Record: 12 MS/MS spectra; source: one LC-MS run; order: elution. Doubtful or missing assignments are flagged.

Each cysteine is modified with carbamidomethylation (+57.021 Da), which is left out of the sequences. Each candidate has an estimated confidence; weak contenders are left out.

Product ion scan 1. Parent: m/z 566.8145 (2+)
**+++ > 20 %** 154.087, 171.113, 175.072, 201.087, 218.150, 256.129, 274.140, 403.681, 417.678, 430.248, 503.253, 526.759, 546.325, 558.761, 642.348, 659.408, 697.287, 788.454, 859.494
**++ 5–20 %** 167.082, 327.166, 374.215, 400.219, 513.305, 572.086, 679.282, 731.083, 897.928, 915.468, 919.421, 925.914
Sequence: SSVAELKAEAK (prob. 0.99)
Source protein: Apolipoprotein B-100 (LOC106571178, A0A1S3M854)
Matched peaks:
m/z 171.11: int. VA
m/z 175.07: b2
m/z 201.09: int. AE
m/z 218.15: y2
m/z 256.13: b3-H2O
m/z 274.14: b3
m/z 327.17: b4-H2O
m/z 400.22: y4-H2O
m/z 430.25: y8²⁺
m/z 546.33: y5
m/z 659.41: y6
m/z 788.45: y7
m/z 859.49: y8

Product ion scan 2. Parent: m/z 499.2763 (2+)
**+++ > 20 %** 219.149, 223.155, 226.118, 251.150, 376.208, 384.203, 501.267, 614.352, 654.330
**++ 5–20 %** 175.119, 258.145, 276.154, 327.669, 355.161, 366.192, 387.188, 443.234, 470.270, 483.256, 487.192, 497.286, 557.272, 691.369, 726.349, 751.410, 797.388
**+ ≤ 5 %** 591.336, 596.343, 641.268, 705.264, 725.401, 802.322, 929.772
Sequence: FVHLPQEK (prob. 0.99)
Source protein: Apolipoprotein M (apom, A0A1S3NZG5)
Matched peaks:
m/z 219.15: a2
m/z 223.16: int. HL-CO
m/z 226.12: int. PQ
m/z 251.15: int. HL
m/z 258.15: y2-H2O
m/z 276.15: y2
m/z 355.16: int. PQE
m/z 366.19: b3-H2O
m/z 376.21: y6²⁺
m/z 384.20: b3
m/z 387.19: y3-NH3
m/z 483.26: y4-H2O
m/z 497.29: b4
m/z 501.27: y4
m/z 596.34: y5-H2O
m/z 614.35: y5
m/z 751.41: y6

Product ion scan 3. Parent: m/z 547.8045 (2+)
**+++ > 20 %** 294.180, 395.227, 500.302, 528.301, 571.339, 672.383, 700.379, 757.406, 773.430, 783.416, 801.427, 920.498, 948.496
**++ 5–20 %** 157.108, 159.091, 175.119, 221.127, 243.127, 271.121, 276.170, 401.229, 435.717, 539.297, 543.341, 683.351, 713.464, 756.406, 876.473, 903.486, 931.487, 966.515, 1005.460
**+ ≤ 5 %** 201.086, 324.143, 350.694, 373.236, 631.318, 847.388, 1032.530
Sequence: RMIVAETFK (prob. 0.99)
Matched peaks:
m/z 201.09: int. AE
m/z 271.12: b2-NH3
m/z 276.17: y2-H2O
m/z 294.18: y2
m/z 350.69: b6²⁺
m/z 373.24: a3
m/z 395.23: y3
m/z 401.23: b3
m/z 500.30: b4
m/z 539.30: p-NH3²⁺
m/z 543.34: a5
m/z 571.34: b5
m/z 672.38: a6
m/z 683.35: b6-NH3
m/z 700.38: b6
m/z 773.43: a7
m/z 783.42: b7-H2O
m/z 801.43: b7
m/z 920.50: y8-H2O
m/z 948.50: b8

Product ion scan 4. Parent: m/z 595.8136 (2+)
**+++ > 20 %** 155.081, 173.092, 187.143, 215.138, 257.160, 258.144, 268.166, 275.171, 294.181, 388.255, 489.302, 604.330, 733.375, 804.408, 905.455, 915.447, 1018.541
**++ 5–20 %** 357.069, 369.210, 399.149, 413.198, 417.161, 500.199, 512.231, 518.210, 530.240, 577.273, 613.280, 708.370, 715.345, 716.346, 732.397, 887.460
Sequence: ATLTAEDTLQK (prob. 0.90)
Source protein: Apolipoprotein A-IV (APOA4, B5XCQ3)
Matched peaks:
m/z 155.08: b2-H2O
m/z 173.09: b2
m/z 187.14: int. TL-CO
m/z 215.14: int. TL
m/z 257.16: y2-H2O
m/z 258.14: y2-NH3
m/z 268.17: b3-H2O
m/z 275.17: y2
m/z 369.21: b4-H2O
m/z 388.26: y3
m/z 417.16: int. TAED
m/z 489.30: y4
m/z 604.33: y5
m/z 716.35: y6-NH3
m/z 733.38: y6
m/z 804.41: y7
m/z 905.46: y8
m/z 1018.54: y9

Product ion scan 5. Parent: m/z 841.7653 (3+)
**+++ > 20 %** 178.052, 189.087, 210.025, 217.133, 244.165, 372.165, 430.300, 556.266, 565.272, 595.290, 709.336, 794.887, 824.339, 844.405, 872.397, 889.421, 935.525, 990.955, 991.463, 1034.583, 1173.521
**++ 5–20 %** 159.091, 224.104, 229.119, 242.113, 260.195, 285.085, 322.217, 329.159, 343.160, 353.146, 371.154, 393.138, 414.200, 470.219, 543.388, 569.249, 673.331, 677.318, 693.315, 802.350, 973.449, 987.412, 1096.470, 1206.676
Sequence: ATRHENYKETSTAVYNDIAVLK (prob. 0.90)
Source protein: trypsin (habp2, A0A1S3N3C0)
Matched peaks:
m/z 260.20: y2
m/z 343.16: int. NDI
m/z 393.14: int. YND
m/z 414.20: int. NDIA
m/z 430.30: y4
m/z 543.39: y5
m/z 556.27: b9-H2O²⁺
m/z 565.27: b9²⁺
m/z 595.29: b5
m/z 709.34: b6
m/z 794.89: b14²⁺
m/z 844.41: a7
m/z 872.40: b7
m/z 935.53: y8
m/z 990.96: b17²⁺
m/z 991.46: b17²⁺ isotope
m/z 1034.58: y9
m/z 1206.68: y11

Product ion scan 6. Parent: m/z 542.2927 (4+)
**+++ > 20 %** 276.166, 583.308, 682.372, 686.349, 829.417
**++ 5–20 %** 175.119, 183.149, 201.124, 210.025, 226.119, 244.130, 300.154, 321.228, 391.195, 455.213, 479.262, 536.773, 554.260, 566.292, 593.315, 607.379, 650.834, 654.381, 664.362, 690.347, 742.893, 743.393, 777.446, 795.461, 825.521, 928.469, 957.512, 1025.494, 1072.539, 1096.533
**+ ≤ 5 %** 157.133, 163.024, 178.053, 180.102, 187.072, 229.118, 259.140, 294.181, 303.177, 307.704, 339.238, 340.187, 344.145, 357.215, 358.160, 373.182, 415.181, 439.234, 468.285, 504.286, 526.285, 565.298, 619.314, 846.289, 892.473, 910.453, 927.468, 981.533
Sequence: KPLEDVLADLDKFKYDTR (prob. 0.99)
Source protein: C3/C5 convertase (LOC106563698, A0A1S3L2E5)
Matched peaks:
m/z 175.12: y1
m/z 187.07: int. AD
m/z 201.12: int. DL-CO
m/z 229.12: int. DL
m/z 244.13: int. DK
m/z 259.14: y2-NH3
m/z 276.17: y2
m/z 300.15: int. LAD
m/z 321.23: b3-H2O
m/z 339.24: b3
m/z 340.19: int. PLE
m/z 344.15: int. EDV
m/z 357.22: int. LDK
m/z 358.16: int. LED
m/z 373.18: y3-H2O
m/z 391.20: y3
m/z 415.18: int. ADLD
m/z 439.23: int. FKY
m/z 455.21: int. PLED
m/z 468.29: b4
m/z 479.26: y7²⁺
m/z 536.77: y8²⁺
m/z 554.26: y4
m/z 565.30: b5-H2O
m/z 583.31: b5
m/z 593.32: y9²⁺
m/z 650.83: y10²⁺
m/z 654.38: a6
m/z 664.36: b6-H2O
m/z 682.37: b6
m/z 686.35: y11²⁺
m/z 742.89: b13²⁺
m/z 743.39: b13²⁺ isotope
m/z 777.45: b7-H2O
m/z 795.46: b7
m/z 829.42: y6
m/z 957.51: y7
m/z 981.53: b9
m/z 1072.54: y8

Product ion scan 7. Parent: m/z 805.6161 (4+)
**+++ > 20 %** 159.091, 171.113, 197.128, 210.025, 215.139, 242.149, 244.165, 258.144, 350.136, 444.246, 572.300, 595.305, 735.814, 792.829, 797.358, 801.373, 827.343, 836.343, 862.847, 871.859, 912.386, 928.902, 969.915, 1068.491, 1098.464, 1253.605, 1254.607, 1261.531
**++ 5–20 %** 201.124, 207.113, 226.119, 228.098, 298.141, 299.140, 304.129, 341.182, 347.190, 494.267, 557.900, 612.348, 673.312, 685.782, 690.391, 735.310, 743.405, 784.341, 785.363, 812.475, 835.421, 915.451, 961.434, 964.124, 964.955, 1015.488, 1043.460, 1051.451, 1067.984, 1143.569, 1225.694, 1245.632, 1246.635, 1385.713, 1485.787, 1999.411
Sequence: SSHDSGTHYHFNVDSAITYWLDNGAPAEK (prob. 0.90)
Source protein: chitinase (chia.1, A0A1S3P6P2)
Matched peaks:
m/z 159.09: imm(W)
m/z 226.12: int. GAP
m/z 258.14: y5²⁺
m/z 298.14: int. PAE
m/z 347.19: y3
m/z 444.25: y4
m/z 557.90: b15³⁺
m/z 572.30: y6
m/z 685.78: b12²⁺
m/z 735.31: b13²⁺
m/z 784.34: y8-NH3
m/z 792.83: b14²⁺
m/z 801.37: y8
m/z 827.34: b15-H2O²⁺
m/z 836.34: b15²⁺
m/z 862.85: b16-H2O²⁺
m/z 871.86: b16²⁺
m/z 969.92: b18-H2O²⁺
m/z 1051.45: b19-H2O²⁺

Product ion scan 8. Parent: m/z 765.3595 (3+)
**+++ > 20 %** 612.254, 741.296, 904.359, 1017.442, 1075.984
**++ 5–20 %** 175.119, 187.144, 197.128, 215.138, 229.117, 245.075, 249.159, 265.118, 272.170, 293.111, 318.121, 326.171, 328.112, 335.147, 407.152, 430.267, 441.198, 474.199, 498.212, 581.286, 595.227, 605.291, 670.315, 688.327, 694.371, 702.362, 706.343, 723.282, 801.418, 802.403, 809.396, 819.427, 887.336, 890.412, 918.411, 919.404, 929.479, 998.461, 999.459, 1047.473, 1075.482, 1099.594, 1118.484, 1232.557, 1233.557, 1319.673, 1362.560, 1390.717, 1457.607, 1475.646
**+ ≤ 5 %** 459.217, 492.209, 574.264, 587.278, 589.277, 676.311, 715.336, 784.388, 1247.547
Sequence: ITEFNTLLDETLYENYCR (prob. 0.99)
Source protein: Prothrombin (LOC106587117, A0A1S3PSI5)
Matched peaks:
m/z 175.12: y1
m/z 187.14: a2
m/z 197.13: b2-H2O
m/z 215.14: b2
m/z 229.12: int. LD
m/z 245.08: int. DE
m/z 265.12: int. YE-CO
m/z 293.11: int. YE
m/z 318.12: y2-NH3
m/z 326.17: b3-H2O
m/z 335.15: y2
m/z 407.15: int. YEN
m/z 492.21: int. TEFN
m/z 498.21: y3
m/z 587.28: b5-H2O
m/z 595.23: y4-NH3
m/z 605.29: b5
m/z 612.25: y4
m/z 688.33: b6-H2O
m/z 706.34: b6
m/z 723.28: y5-H2O
m/z 741.30: y5
m/z 801.42: b7-H2O
m/z 802.40: b7-NH3
m/z 819.43: b7
m/z 887.34: y6-NH3
m/z 904.36: y6
m/z 1017.44: y7
m/z 1118.48: y8
m/z 1362.56: y10
m/z 1390.72: b12
m/z 1475.65: y11

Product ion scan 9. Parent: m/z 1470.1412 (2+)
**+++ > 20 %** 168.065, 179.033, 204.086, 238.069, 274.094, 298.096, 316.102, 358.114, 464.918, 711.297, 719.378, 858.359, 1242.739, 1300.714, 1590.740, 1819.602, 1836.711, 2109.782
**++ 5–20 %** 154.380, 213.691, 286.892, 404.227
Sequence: CHGDQLFFMNVGPCDEDVVSLDWAK (prob. 0.90)
Source protein: Complement component C6 (CO6, C0H9G0)
Matched peaks:
m/z 298.10: b2
m/z 404.23: y3
m/z 711.30: b6
m/z 719.38: y6
m/z 858.36: b7
m/z 1590.74: y14

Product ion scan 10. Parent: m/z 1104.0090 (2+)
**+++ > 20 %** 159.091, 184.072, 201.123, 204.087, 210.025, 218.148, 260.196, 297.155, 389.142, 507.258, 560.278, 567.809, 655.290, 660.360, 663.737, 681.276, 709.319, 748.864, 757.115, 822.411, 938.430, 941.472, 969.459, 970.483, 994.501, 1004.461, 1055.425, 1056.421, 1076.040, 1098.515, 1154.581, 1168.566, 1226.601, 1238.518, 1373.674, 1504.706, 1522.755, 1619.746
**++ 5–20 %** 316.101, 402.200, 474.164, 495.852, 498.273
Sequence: ISNSWDMFKEFLSDSMAAK (prob. 0.99)
Source protein: EGF-like domain-containing protein (LOC106606371, A0A1S3S0Q1)
Matched peaks:
m/z 159.09: imm(W)
m/z 201.12: b2
m/z 218.15: y2
m/z 297.16: b3-H2O
m/z 389.14: int. SWD
m/z 402.20: b4
m/z 507.26: y5
m/z 709.32: y7
m/z 822.41: y8
m/z 938.43: y16-NH3²⁺
m/z 969.46: y9
m/z 1098.52: y10
m/z 1226.60: y11
m/z 1373.67: y12
m/z 1504.71: y13
m/z 1619.75: y14

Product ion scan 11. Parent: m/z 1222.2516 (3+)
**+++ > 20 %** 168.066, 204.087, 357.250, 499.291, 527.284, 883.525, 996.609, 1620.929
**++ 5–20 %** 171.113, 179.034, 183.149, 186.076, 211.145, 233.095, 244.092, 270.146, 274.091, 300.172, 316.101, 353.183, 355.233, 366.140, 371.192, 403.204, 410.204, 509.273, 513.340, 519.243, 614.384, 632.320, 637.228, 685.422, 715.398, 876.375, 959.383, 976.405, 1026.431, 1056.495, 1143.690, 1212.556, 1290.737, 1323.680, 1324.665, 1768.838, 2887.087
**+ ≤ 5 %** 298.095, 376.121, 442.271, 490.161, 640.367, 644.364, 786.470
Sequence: GLMTNTDNEVFAH[Oxidation]YIFM[Oxidation]DNEFFLPTATGVPLK (prob. 0.50); GLM[Oxidation]TNTDNEVFAHYIFM[Oxidation]DNEFFLPTATGVPLK (prob. 0.40)
Source protein: Apolipoprotein B-100 isoform X1 (apobb.1, A0A1S3M8X5)
Matched peaks under the best match:
m/z 171.11: b2
m/z 183.15: int. LP-CO
m/z 211.15: int. LP
m/z 233.10: int. MT
m/z 244.09: int. NE
m/z 270.15: int. PTA
m/z 357.25: y3
m/z 371.19: int. PTAT
m/z 403.20: b4
m/z 442.27: y9²⁺
m/z 513.34: y5
m/z 527.28: int. PTATGV
m/z 614.38: y6
m/z 685.42: y7
m/z 786.47: y8
m/z 883.53: y9
m/z 959.38: b9-NH3
m/z 976.41: b9
m/z 996.61: y10
m/z 1143.69: y11
m/z 1290.74: y12

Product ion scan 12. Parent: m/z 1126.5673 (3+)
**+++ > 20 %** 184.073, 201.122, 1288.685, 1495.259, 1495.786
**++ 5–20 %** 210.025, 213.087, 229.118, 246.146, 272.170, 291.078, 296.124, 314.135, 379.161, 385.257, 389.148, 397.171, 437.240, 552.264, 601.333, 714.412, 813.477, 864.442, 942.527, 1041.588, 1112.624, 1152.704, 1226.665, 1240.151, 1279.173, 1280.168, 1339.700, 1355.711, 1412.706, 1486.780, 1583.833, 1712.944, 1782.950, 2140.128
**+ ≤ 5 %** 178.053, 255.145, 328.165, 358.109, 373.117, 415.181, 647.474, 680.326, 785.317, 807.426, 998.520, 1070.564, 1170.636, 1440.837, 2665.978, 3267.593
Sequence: DLCPDTTPPIEDQIAKEVENAVEVISEIPR (prob. 0.90)
Source protein: Uncharacterized protein LOC106573538 (LOC106573538, A0A1S3MLN9)
Matched peaks:
m/z 201.12: a2
m/z 213.09: int. PD
m/z 229.12: b2
m/z 255.15: y2-NH3
m/z 272.17: y2
m/z 296.12: int. PDT-H2O
m/z 314.14: int. PDT
m/z 373.12: int. CPD
m/z 385.26: y3
m/z 389.15: b3
m/z 415.18: int. PDTT
m/z 437.24: int. PPIE
m/z 552.26: int. PPIED
m/z 601.33: y5
m/z 680.33: int. PPIEDQ
m/z 714.41: y6
m/z 785.32: b7-H2O
m/z 813.48: y7
m/z 942.53: y8
m/z 1041.59: y9
m/z 1112.62: y10
m/z 1226.67: y11
m/z 1279.17: y23-H2O²⁺
m/z 1355.71: y12
m/z 1495.26: y27²⁺
m/z 1583.83: y14
m/z 1782.95: y16

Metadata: The sample was obtained from Salmo salar. Conditions of this sample: material: blood plasma. Digestion was done with trypsin. Mass spectrometer: Q Exactive.